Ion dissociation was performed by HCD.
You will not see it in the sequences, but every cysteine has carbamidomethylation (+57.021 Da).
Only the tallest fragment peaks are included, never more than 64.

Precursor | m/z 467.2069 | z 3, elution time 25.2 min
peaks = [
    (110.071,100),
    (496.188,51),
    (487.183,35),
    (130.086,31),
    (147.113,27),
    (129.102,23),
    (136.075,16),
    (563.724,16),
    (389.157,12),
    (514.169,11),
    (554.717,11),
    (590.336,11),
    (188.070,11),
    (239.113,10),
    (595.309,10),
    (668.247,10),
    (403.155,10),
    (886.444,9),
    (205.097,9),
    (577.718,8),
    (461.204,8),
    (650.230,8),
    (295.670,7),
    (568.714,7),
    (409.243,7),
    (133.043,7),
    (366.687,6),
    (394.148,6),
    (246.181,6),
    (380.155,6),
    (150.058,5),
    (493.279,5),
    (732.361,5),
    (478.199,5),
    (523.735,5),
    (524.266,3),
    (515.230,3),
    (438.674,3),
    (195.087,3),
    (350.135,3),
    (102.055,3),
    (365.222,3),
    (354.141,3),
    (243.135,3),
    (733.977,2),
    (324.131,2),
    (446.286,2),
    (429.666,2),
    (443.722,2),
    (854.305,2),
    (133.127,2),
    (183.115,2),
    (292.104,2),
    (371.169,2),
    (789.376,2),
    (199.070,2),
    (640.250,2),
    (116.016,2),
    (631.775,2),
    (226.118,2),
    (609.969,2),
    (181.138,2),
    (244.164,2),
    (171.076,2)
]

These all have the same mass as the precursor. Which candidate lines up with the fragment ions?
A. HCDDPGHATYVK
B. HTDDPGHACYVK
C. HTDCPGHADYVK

C
A count of matched b and y ions gives 6 for A, 9 for B and 20 for C.

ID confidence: confident
Explained peaks: 147.113: y1; 246.181: y2; 409.243: y3; 524.266: y4; 595.309: y5; 732.361: y6; 366.687: y6^2; 789.376: y7; 886.444: y8; 443.722: y8^2; 523.735: y9^2; 631.775: y11^2; 239.113: b2; 354.141: b3; 514.169: b4; 668.247: b6; 403.155: b7^2; 438.674: b8^2; 496.188: b9^2; 577.718: b10^2; 129.102: y1-18; 130.086: y1-17; 515.230: y9-17^2; 650.230: b6-18; 394.148: b7-18^2; 429.666: b8-18^2; 487.183: b9-18^2; 568.714: b10-18^2; 640.250: a6; 461.204: precursor-18^3; 195.087: internal GH; 324.131: internal HAD; 350.135: internal ADY; 110.071: imm H; 133.043: imm C(cam); 136.075: imm Y